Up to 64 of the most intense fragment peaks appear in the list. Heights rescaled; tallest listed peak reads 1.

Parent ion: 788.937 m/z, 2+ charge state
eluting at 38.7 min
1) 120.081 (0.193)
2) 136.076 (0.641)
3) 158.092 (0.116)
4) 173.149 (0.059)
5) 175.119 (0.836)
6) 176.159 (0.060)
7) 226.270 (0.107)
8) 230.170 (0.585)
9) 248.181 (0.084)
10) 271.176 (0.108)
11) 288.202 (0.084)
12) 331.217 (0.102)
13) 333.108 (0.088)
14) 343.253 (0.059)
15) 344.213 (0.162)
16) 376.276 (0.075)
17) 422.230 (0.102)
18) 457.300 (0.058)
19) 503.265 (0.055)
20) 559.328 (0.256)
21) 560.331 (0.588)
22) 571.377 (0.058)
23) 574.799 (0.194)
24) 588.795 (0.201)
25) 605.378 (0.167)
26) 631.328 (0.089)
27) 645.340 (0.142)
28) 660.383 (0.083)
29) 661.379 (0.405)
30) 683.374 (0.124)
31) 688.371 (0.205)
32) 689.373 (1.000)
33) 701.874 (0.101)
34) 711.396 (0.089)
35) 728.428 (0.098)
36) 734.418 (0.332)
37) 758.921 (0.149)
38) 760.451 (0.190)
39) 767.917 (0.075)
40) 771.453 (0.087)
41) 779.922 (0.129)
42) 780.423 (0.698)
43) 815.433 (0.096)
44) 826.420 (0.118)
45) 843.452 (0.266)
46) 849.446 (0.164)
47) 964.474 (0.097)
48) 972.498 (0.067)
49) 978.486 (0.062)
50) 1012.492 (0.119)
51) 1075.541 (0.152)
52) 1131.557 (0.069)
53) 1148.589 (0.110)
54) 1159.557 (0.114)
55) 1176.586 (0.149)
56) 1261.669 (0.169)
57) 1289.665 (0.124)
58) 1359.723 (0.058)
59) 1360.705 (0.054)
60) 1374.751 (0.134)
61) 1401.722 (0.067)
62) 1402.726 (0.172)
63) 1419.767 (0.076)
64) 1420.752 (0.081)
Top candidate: (+229.16)-NIRDDEGFIIR
Probability: 0.99
Not ruled out: -
Elemental formula: C66[13C]4H114N19[15N]O21
Bonds covered: 9 of 10
Stretches of unproven order: G7-F8
Fragment assignments: 175.12 = y1, 288.20 = y2, 605.38 = y5, 734.42 = y6, 849.45 = y7, 964.47 = y8, 344.21 = b1, 457.30 = b2, 728.43 = b4, 843.45 = b5, 422.23 = b5++, 972.50 = b6, 1176.59 = b8, 588.80 = b8++, 1289.67 = b9, 645.34 = b9++, 701.87 = b10++, 158.09 = y1-NH3, 271.18 = y2-NH3, 711.40 = b4-NH3, 826.42 = b5-NH3, 1012.49 = b7-NH3, 1159.56 = b8-NH3, 1148.59 = a8, 1261.67 = a9, 779.92 = parent-H2O++, 780.42 = parent-NH3++, 120.08 = imm(F), 230.17 = whole tag

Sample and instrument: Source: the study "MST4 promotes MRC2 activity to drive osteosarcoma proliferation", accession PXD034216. The analysed material came from Homo sapiens. Recorded for this sample: strain: SaOS-2; material: osteosarcoma cells; tmt mix: MST4 overexpression and empty vector control, three replicates each. Digestion was done with trypsin. The instrument in this experiment was Orbitrap Fusion; ions were fragmented by HCD.